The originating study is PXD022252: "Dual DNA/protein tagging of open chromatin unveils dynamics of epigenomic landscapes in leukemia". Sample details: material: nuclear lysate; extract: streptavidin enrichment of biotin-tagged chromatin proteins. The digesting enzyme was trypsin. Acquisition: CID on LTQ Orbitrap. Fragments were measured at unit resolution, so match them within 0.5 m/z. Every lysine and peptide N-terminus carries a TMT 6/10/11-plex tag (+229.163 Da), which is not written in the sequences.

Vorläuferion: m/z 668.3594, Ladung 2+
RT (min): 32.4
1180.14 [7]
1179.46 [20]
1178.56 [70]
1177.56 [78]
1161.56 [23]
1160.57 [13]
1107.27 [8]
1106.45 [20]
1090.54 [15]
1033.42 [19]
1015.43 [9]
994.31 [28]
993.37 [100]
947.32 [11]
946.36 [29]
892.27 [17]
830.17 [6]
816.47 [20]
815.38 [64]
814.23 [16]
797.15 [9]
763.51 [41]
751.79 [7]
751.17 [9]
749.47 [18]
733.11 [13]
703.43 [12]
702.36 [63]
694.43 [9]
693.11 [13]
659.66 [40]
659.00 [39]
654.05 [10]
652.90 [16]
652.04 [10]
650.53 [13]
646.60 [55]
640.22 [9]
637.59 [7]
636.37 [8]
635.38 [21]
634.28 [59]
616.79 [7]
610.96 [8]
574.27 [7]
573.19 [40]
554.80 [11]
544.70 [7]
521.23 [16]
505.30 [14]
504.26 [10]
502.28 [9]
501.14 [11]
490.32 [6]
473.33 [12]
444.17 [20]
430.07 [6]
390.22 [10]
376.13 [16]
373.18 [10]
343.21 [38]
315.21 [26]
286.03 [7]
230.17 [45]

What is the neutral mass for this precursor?
Using (m/z − 1.00728) × 2, the mass is 1334.704 Da.

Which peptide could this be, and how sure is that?
ITEEIMSGAR
How sure: 0.99
Next best: none found

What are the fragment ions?
390.22 is y4; 521.23 is y5 +M; 634.28 is y6 +I; 892.27 is y8 +EE; 993.37 is y9 +T; 343.21 is b1 +I; 444.17 is b2 +T; 573.19 is b3 +E; 702.36 is b4 +E; 815.38 is b5 +I; 946.36 is b6 +M; 1033.42 is b7 +S; 1090.54 is b8 +G; 1161.56 is b9 +A; 286.03 is y3-17; 1015.43 is b7-18; 315.21 is a1; 373.18 is y4-17 or y7-18^2; 659.66 is prec-18^2; 574.27 is b3 13C; 635.38 is y6 13C; 703.43 is b4 13C; 816.47 is b5 13C; 947.32 is b6 13C; 994.31 is y9 13C

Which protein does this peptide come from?
Eukaryotic translation initiation factor 4 gamma 1 (EIF4G1, Q04637), residues 192 to 201.